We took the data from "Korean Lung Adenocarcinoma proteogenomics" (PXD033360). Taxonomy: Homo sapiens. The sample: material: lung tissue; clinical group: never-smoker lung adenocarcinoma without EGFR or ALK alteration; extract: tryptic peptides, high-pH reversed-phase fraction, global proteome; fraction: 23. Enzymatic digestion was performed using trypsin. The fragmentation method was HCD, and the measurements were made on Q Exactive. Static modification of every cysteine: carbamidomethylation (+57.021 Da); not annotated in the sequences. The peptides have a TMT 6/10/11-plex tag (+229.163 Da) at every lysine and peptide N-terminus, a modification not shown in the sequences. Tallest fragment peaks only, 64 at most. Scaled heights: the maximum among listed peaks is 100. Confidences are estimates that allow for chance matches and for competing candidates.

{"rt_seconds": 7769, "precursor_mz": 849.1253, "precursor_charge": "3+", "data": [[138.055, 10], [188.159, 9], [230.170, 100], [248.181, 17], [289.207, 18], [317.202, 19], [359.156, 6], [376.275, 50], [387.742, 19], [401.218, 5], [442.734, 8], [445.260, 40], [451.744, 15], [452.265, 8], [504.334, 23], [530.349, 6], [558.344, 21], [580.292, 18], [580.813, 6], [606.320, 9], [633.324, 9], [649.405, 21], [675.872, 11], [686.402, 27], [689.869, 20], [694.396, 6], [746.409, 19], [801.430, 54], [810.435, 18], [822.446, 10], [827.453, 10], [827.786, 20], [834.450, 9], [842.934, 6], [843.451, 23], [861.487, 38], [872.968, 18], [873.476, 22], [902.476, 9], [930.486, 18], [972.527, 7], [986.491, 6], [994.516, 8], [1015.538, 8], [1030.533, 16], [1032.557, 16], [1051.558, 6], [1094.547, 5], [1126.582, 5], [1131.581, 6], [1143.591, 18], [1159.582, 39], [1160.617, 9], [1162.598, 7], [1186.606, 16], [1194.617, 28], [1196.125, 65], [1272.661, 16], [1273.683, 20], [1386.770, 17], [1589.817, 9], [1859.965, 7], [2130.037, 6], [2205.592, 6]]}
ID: SQLQDTQELLQEENRQK
Match confidence: very high, 99%
Molecular formula: C101[13C]8H183N29[15N]2O38; Matched intensity: 57%; Bond coverage: 15 of 16; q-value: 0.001; Protein's organism: Homo sapiens; Measured neutral mass: 2544.354 Da; Termini: one end was not made by the enzyme; Order not fixed by the main ion series: N14-R15
Fragment ions: 230.170 -> intact tag, 289.207 -> a1, 317.202 -> b1, 359.156 -> TQE internal, 376.275 -> y1, 387.742 -> y4++, 445.260 -> b2, 452.265 -> y5++, 504.334 -> y2, 530.349 -> a3, 558.344 -> b3, 580.813 -> y7++, 686.402 -> b4, 801.430 -> b5, 822.446 -> y11++, 843.451 -> precursor-NH3+++, 872.968 -> y12++, 873.476 -> y12++ isotope, 902.476 -> b6, 930.486 -> y13++, 994.516 -> y14++, 1015.538 -> y6-NH3, 1030.533 -> b7, 1032.557 -> y6, 1131.581 -> a8, 1143.591 -> y7-NH3, 1159.582 -> b8, 1160.617 -> y7, 1272.661 -> b9, 1859.965 -> y13